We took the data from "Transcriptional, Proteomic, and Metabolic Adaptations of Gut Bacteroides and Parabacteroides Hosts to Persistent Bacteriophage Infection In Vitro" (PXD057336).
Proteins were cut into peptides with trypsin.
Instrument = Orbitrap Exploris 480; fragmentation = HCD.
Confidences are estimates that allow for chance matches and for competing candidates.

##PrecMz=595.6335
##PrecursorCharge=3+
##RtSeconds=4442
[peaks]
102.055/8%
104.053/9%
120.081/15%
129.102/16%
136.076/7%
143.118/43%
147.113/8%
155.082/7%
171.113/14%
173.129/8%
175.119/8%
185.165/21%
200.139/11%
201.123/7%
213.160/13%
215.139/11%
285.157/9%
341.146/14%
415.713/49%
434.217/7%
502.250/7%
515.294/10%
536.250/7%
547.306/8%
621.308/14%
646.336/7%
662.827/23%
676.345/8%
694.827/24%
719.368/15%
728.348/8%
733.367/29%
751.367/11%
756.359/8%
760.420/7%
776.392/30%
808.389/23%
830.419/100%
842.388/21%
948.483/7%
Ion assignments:
  175.119 y1 +R
  434.217 y3 +VC[Carbamidomethyl]
  547.306 y4 +I
  676.345 y5 +E
  733.367 y6 +G
  830.419 y7 +P
  415.713 y7 2+
  213.160 b2 +VL
  502.250 b5 +SSD
  728.348 b7 +PE
  842.388 b8 +N
  185.165 a2
  155.082 int. PG
  173.129 int. LS-CO
  201.123 int. LS
  341.146 int. PEN
  102.055 imm(E)
First choice: VLSSDPENIPGEIVC[Carbamidomethyl]R
Assignment confidence: 99%
Modified residues: carbamidomethylation on C15
Calculated monoisotopic mass: 1783.8774 Da
Precursor error: +0.7 ppm
Bond coverage: 10 of 15
Observed mass: 1783.879 Da